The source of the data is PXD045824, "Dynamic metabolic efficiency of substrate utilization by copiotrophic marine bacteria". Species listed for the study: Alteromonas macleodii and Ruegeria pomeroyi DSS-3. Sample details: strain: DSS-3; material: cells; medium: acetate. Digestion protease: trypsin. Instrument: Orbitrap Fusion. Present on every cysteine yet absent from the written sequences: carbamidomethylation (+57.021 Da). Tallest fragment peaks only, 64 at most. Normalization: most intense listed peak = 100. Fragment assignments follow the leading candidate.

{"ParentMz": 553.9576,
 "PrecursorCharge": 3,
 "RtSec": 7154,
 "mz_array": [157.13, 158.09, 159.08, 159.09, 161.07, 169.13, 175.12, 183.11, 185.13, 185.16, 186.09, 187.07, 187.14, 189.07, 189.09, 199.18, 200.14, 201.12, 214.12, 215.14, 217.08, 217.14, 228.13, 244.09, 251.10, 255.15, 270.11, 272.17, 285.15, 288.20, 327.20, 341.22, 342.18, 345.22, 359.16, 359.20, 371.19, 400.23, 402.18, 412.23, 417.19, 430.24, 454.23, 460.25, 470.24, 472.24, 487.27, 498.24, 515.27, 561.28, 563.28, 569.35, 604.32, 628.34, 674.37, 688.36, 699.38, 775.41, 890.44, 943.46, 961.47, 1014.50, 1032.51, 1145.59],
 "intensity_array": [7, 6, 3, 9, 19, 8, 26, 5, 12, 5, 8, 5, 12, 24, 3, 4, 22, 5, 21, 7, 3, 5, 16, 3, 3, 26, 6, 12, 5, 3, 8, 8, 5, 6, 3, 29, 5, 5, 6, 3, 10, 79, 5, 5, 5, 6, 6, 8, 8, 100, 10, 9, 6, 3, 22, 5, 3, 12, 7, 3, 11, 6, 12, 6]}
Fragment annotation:
- 175.12: y1+
- 272.17: y2+
- 359.20: y3+
- 430.24: y4+
- 561.28: y5+
- 674.37: y6+
- 775.41: y7+
- 890.44: y8+
- 961.47: y9+
- 1032.51: y10+
- 1145.59: y11+
- 189.07: b2+
- 402.18: b4+
- 515.27: b5+
- 628.34: b6+
- 699.38: b7+
- 158.09: y1-NH3+
- 255.15: y2-NH3+
- 342.18: y3-NH3+
- 412.23: y4-H2O+
- 943.46: y9-H2O+
- 472.24: y9-H2O++
- 1014.50: y10-H2O+
- 498.24: b5-NH3+
- 161.07: a2+
- 487.27: a5+
- 157.13: internal LA-CO
- 159.08: internal AS
- 185.13: internal LA
- 187.07: internal AD
- 187.14: internal TL-CO
- 189.09: internal DT-CO
- 200.14: internal NI-CO
- 214.12: internal VN
- 215.14: internal TL
- 217.08: internal DT
- 228.13: internal NI
- 327.20: internal VNI
- 341.22: internal NIL
- 359.16: internal AADT
- 371.19: internal LAAD
Top hit: GMVNILAADTLMASPR
Match confidence: 99%
PTMs: none
Chemical formula: C70H122N20O22S2
Theoretical neutral mass: 1658.8484 Da
Precursor error: +1.5 ppm
Share of listed intensity explained: 81%
Bonds covered: 13 of 15
Neutral mass: 1658.851 Da